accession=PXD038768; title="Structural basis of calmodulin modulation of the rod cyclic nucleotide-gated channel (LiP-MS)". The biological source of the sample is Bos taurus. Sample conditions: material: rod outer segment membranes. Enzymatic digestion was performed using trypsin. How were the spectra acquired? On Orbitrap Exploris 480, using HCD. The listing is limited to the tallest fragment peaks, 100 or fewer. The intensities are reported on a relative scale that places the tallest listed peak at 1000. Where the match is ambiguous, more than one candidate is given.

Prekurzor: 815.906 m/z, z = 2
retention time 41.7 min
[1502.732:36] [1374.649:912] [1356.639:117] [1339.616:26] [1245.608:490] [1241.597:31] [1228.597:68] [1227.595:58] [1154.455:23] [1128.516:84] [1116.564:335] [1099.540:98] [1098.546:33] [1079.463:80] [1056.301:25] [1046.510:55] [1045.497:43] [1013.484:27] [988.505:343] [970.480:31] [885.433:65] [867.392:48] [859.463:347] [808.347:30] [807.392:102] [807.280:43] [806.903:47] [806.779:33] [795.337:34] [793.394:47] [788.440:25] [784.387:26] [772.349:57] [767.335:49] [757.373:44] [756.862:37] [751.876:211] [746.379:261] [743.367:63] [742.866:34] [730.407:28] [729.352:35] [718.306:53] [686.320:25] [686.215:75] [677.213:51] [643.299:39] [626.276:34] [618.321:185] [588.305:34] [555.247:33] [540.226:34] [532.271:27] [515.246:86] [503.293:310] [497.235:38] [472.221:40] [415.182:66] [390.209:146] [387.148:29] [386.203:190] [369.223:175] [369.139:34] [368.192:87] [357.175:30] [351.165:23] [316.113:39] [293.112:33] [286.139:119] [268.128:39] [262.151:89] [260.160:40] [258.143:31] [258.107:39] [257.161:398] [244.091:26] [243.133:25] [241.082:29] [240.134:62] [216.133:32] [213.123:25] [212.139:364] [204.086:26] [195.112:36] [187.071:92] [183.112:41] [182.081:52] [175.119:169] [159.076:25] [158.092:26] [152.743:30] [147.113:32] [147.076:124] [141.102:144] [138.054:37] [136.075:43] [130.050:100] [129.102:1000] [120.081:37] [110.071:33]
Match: [+57.0215]-AKEEQELQDIQSR (85%) or something else (15%)
Formula: C66H111N21O27
Calculated monoisotopic mass: 1629.7958 Da
Explained intensity: 60%
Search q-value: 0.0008
Species: Bos taurus
Neutral mass: 1629.797 Da
Peak labels:
y1-NH3 158.092
y1 175.119
b2-NH3 240.134
int EL 243.133
int QD 244.091
b2 257.161
int EQ 258.107
int KE 258.143
y2 262.151
int LQD 357.175
b3-H2O 368.192
int EEQ-H2O 369.139
b3 386.203
int EEQ 387.148
y3 390.209
b4-H2O 497.235
y4 503.293
b4 515.246
y5 618.321
b5-NH3 626.276
b5 643.299
y6-NH3 729.352
y12-H2O²⁺ 742.866
y12-NH3²⁺ 743.367
y6 746.379
y12²⁺ 751.876
b6 772.349
prec-H2O²⁺ 806.903
prec-NH3²⁺ 807.392
y7 859.463
b7 885.433
y8 988.505
b8 1013.484
y9-H2O 1098.546
y9-NH3 1099.540
y9 1116.564
b9 1128.516
y10-H2O 1227.595
y10-H2O isotope 1228.597
b10 1241.597
y10 1245.608
y11-H2O 1356.639
y11 1374.649
y12 1502.732